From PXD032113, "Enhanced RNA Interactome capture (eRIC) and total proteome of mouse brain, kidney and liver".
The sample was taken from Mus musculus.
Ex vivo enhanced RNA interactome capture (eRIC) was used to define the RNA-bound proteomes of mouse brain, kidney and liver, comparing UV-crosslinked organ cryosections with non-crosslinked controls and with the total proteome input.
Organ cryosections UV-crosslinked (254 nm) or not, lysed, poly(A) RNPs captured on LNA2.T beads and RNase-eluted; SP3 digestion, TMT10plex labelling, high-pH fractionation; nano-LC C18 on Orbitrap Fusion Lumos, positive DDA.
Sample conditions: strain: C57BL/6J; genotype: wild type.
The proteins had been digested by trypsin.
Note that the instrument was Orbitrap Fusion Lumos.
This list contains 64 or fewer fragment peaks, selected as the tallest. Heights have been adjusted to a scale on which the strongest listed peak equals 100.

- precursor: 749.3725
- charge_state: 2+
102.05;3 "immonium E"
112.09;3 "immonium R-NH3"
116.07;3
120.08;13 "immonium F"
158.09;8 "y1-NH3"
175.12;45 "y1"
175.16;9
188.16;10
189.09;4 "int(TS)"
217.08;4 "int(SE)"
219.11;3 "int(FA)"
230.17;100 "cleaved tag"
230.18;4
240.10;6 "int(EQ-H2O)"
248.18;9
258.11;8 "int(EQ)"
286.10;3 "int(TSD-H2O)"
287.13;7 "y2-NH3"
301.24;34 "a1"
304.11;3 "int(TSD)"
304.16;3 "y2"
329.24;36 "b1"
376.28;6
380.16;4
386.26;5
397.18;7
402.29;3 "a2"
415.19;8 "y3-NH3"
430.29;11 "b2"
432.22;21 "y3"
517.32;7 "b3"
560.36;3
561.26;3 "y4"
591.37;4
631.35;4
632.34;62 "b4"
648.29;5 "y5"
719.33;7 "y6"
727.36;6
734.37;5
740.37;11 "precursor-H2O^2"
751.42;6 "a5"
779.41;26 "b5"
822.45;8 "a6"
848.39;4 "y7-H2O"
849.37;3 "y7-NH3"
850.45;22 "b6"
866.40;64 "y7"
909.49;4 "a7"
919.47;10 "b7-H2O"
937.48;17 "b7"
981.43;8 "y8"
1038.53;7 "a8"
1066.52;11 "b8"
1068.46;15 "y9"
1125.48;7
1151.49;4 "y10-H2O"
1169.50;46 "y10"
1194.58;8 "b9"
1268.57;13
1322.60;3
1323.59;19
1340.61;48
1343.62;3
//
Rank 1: (+229.16)-VTSDFASEQER
Match confidence: 99%
Calculated monoisotopic mass: 1496.7310 Da
Bonds covered: 10 of 10
Precursor neutral mass: 1496.730 Da
Order taken from the database: none